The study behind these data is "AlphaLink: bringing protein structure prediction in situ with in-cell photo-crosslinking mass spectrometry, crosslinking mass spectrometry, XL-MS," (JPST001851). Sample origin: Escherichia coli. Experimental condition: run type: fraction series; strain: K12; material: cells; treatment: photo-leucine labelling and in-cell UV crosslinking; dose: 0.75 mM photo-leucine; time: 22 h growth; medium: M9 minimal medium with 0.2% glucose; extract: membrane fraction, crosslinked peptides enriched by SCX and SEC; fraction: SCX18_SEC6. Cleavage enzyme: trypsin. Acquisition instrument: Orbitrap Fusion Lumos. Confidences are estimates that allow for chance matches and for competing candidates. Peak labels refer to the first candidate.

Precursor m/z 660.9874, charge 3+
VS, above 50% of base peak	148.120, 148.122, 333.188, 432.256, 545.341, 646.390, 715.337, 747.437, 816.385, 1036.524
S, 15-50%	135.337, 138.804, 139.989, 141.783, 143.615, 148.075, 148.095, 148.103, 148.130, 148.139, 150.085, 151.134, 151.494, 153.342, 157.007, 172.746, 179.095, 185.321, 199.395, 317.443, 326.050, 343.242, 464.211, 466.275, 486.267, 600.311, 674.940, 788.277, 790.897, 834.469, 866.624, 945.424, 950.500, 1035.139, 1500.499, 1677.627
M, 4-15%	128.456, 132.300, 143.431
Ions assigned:
mz,ion
333.188,y3
432.256,y4
464.211,b8-H2O++
486.267,b4
545.341,y5
600.311,b5
646.390,y6
715.337,b6
747.437,y7
816.385,b7
834.469,y8
945.424,b8
1036.524,y10
Putative IDs:
1) RTDLNDTESDSTTLVASR [very high, 99%]
Calculated mass: 1979.9396 Da; Mass error: +0.4 ppm; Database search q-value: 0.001; Protein's organism: Escherichia coli; Precursor neutral mass: 1979.940 Da; Order taken from the database: R1-L4, S9-D10, A16-R18